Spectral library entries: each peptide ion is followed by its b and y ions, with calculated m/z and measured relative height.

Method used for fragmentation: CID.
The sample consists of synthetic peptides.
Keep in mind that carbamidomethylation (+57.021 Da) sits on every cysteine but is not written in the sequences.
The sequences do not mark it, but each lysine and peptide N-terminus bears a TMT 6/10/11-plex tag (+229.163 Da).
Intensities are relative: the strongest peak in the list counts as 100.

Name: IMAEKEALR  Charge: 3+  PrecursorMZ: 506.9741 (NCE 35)
[
• m/z = 175.119; int = 17; label = y1
• m/z = 288.203; int = 1; label = y2
• m/z = 343.254; int = 11; label = b1
• m/z = 359.240; int = 25; label = y3
• m/z = 423.274; int = 21; label = y5²⁺
• m/z = 474.295; int = 9; label = b2
• m/z = 487.795; int = 7; label = y6²⁺
• m/z = 488.283; int = 4; label = y4
• m/z = 516.320; int = 17; label = b5²⁺
• m/z = 523.314; int = 7; label = y7²⁺
• m/z = 545.332; int = 6; label = b3
• m/z = 580.841; int = 100; label = b6²⁺
• m/z = 588.834; int = 21; label = y8²⁺
• m/z = 616.360; int = 95; label = b7²⁺
• m/z = 672.902; int = 57; label = b8²⁺
• m/z = 674.374; int = 20; label = b4
]

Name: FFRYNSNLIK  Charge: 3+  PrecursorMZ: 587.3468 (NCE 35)
[
• m/z = 340.708; int = 6; label = b3²⁺
• m/z = 376.276; int = 49; label = y1
• m/z = 377.239; int = 11; label = b1
• m/z = 422.239; int = 1; label = b4²⁺
• m/z = 479.261; int = 6; label = b5²⁺
• m/z = 489.360; int = 46; label = y2
• m/z = 522.777; int = 4; label = b6²⁺
• m/z = 524.307; int = 6; label = b2
• m/z = 579.798; int = 11; label = b7²⁺
• m/z = 602.444; int = 14; label = y3
• m/z = 618.867; int = 4; label = y8²⁺
• m/z = 636.340; int = 15; label = b8²⁺
• m/z = 692.882; int = 25; label = b9²⁺
• m/z = 716.487; int = 8; label = y4
• m/z = 803.519; int = 100; label = y5
• m/z = 917.562; int = 1; label = y6
• m/z = 1080.625; int = 3; label = y7
• m/z = 1158.589; int = 1; label = b7
• m/z = 1271.673; int = 3; label = b8
• m/z = 1384.757; int = 4; label = b9
]

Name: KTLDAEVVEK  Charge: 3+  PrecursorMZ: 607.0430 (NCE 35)
[
• m/z = 294.218; int = 2; label = b1²⁺
• m/z = 344.742; int = 3; label = b2²⁺
• m/z = 376.276; int = 18; label = y1
• m/z = 401.284; int = 5; label = b3²⁺
• m/z = 458.797; int = 100; label = b4²⁺
• m/z = 494.316; int = 10; label = b5²⁺
• m/z = 505.318; int = 23; label = y2
• m/z = 558.837; int = 90; label = b6²⁺
• m/z = 587.428; int = 3; label = b1
• m/z = 657.905; int = 23; label = b8²⁺
• m/z = 703.455; int = 13; label = y4
• m/z = 722.427; int = 13; label = b9²⁺
• m/z = 832.498; int = 46; label = y5
• m/z = 903.535; int = 26; label = y6
• m/z = 916.587; int = 2; label = b4
• m/z = 1018.562; int = 3; label = y7
• m/z = 1116.667; int = 2; label = b6
• m/z = 1215.735; int = 1; label = b7
]

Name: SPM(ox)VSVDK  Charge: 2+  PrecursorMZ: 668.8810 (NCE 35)
[
• m/z = 317.202; int = 43; label = b1
• m/z = 376.276; int = 100; label = y1
• m/z = 491.303; int = 14; label = y2
• m/z = 510.783; int = 14; label = y7²⁺
• m/z = 590.371; int = 14; label = y3
• m/z = 677.403; int = 14; label = y4
• m/z = 961.486; int = 57; label = b7
• m/z = 1020.560; int = 43; label = y7
]